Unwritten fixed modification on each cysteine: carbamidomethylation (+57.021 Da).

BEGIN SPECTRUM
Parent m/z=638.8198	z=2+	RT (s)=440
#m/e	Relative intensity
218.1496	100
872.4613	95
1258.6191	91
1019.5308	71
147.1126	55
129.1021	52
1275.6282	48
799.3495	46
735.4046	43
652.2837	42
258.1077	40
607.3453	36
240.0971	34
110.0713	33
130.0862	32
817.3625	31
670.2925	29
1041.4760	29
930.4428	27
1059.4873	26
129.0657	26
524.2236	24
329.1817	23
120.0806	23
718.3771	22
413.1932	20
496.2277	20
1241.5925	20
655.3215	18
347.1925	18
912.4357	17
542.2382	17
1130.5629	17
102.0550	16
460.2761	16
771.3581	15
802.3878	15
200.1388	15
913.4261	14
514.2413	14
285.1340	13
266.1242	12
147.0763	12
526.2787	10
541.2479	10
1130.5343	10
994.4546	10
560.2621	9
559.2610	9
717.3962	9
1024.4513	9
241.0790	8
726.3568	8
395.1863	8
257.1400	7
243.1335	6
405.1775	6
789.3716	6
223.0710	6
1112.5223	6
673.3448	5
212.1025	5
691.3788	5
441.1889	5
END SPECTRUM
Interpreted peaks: 147.1126 y1 +K; 218.1496 y2 +A; 347.1925 y3 +E; 460.2761 y4 +L; 607.3453 y5 +F; 735.4046 y6 +Q; 872.4613 y7 +H; 1019.5308 y8 +F; 258.1077 b2 +EQ; 405.1775 b3 +F; 542.2382 b4 +H; 670.2925 b5 +Q; 817.3625 b6 +F; 930.4428 b7 +L; 1059.4873 b8 +E; 1130.5343 b9 +A; 129.1021 y1-H2O; 130.0862 y1-NH3; 200.1388 y2-H2O; 329.1817 y3-H2O; 717.3962 y6-H2O; 718.3771 y6-NH3; 1130.5629 y9-NH3; 240.0971 b2-H2O; 241.0790 b2-NH3; 524.2236 b4-H2O; 652.2837 b5-H2O; 799.3495 b6-H2O; 912.4357 b7-H2O; 913.4261 b7-NH3; 1041.4760 b8-H2O; 1112.5223 b9-H2O; 102.0550 a1; 514.2413 a4; 789.3716 a6; 243.1335 LE internal; 257.1400 FH-CO internal; 266.1242 HQ internal; 285.1340 FH internal; 413.1932 QFH internal; 526.2787 HQFL internal; 541.2479 QFHQ internal; 560.2621 FHQF internal; 110.0713 immonium H; 120.0806 immonium F
Candidate peptides: {"EQFHQFLEAK": "99%"}
Formula: C59H85N15O17
Share of listed intensity explained: 78%
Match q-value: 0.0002
Measured neutral mass: 1275.625 Da
Stretches of unproven order: E1-Q2

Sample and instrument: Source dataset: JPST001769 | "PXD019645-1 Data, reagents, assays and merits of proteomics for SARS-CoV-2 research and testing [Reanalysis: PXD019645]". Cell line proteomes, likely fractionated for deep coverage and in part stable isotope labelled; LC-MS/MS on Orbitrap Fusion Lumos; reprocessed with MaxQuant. The protease here was trypsin. Source instrument: Orbitrap Fusion Lumos.